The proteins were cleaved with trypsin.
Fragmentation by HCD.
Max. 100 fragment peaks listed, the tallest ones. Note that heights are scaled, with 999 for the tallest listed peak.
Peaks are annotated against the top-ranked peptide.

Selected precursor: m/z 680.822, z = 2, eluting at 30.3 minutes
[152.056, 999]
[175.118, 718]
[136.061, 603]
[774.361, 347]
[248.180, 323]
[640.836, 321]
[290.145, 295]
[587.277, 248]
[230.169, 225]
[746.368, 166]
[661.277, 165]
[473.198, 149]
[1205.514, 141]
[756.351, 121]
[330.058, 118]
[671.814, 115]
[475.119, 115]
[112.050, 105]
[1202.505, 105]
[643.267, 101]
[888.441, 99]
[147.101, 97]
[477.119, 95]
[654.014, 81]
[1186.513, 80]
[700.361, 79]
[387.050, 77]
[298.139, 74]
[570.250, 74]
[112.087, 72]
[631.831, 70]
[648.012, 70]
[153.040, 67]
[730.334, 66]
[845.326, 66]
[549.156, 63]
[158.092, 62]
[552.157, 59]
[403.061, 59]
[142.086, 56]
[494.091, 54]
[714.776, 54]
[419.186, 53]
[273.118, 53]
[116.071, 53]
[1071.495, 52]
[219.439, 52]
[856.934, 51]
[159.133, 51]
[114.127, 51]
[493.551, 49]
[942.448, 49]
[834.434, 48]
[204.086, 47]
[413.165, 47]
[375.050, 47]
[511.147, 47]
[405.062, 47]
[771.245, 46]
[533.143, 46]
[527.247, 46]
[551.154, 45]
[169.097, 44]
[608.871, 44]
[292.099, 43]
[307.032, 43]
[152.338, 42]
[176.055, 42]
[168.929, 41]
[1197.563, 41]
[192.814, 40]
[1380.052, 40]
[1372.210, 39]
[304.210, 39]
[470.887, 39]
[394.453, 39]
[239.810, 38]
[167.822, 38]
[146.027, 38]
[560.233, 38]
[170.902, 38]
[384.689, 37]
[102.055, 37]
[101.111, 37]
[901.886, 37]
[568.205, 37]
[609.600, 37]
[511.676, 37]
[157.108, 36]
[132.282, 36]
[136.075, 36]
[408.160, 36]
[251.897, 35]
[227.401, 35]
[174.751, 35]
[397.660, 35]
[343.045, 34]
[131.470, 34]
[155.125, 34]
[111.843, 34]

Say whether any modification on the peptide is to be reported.
Yes, it bears a TMT 6/10/11-plex tag on the N-terminus and phosphorylation on Y1.

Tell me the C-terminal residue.
R (arginine).

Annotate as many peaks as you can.
m/z 102.055: E immonium
m/z 112.087: R-NH3 immonium
m/z 136.075: Y immonium
m/z 157.108: y1-H2O
m/z 158.092: y1-NH3
m/z 175.118: y1
m/z 230.169: whole tag
m/z 273.118: y2-NH3
m/z 290.145: y2
m/z 298.139: int. PAE
m/z 413.165: int. PAED
m/z 419.186: y3
m/z 473.198: b1
m/z 560.233: b2
m/z 570.250: y5-NH3
m/z 587.277: y5
m/z 631.831: prec-H3PO4²⁺
m/z 643.267: b3-H2O
m/z 661.277: b3
m/z 671.814: prec-H2O²⁺
m/z 700.361: y6
m/z 746.368: a4
m/z 756.351: b4-H2O
m/z 774.361: b4
m/z 888.441: y8
m/z 942.448: b6
m/z 1071.495: b7
m/z 1186.513: b8

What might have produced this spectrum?
1. [+229.1629]-Y[+79.9663]STLPAEDR | 0.99

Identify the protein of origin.
Anoctamin-1 (ANO1, Q5XXA6), residues 7 to 15.

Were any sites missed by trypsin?
No.

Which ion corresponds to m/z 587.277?
m/z 587.277: y5, the last 5 residues (PAEDR), charge 1+.

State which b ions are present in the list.
b1, b2, b3, b4, b6, b7 and b8.